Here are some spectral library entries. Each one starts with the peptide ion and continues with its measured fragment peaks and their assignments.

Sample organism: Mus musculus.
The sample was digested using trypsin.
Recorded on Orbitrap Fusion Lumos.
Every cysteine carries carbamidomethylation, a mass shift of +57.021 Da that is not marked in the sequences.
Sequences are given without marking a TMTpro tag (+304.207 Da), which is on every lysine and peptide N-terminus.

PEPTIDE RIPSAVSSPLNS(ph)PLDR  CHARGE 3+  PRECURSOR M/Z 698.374
110.0710 = 3%
152.0564 = 8%
167.0812 = 3%
175.1187 = 21% y1
183.1489 = 6%
211.1438 = 3%
230.1698 = 3%
231.1610 = 4% b1²⁺
290.1456 = 3% y2
305.2140 = 2% intact tag
397.7452 = 2%
415.2636 = 5% b5²⁺
447.2451 = 4% y8-H3PO4²⁺
451.3194 = 8%
464.7980 = 5% b6²⁺
500.2820 = 31% y4
537.8326 = 6%
542.8243 = 7% b8-H2O²⁺
557.3724 = 5% b2-NH3
565.3624 = 2%
623.3315 = 3%
656.3845 = 3%
656.8978 = 8% b10²⁺
659.7104 = 8%
662.4148 = 13%
683.3456 = 10% y6-H3PO4
694.4039 = 3%
713.9194 = 8% b11²⁺
722.3992 = 11%
757.4347 = 2%
796.4299 = 4% y7-H3PO4
801.5252 = 6% a5
812.4935 = 5% b5-NH3
829.5197 = 3% b5
893.4814 = 14% y8-H3PO4
900.5928 = 10% a6
910.4966 = 3%
911.0059 = 5% b15-H3PO4²⁺
928.5101 = 3%
928.5881 = 3% b6
980.5117 = 6% y9-H3PO4
1015.6203 = 11% b7
1067.5450 = 10% y10-H3PO4
1074.6566 = 5% a8
1084.6381 = 3% b8-H2O
1102.6523 = 19% b8
1136.5959 = 4%
1166.6119 = 3% y11-H3PO4
1340.7318 = 8%
1421.7310 = 6% y14-H3PO4
1495.8522 = 16% b12-H3PO4
1663.8903 = 4%
1817.9751 = 3%
1821.9860 = 11%
1834.9905 = 16%
1839.0043 = 73%
1853.0029 = 5%
1857.0146 = 9%
1863.9897 = 4%
1865.9966 = 9%
1965.1176 = 3%
1994.1245 = 100%
2012.1348 = 24%
2092.0967 = 12%
Confidence: high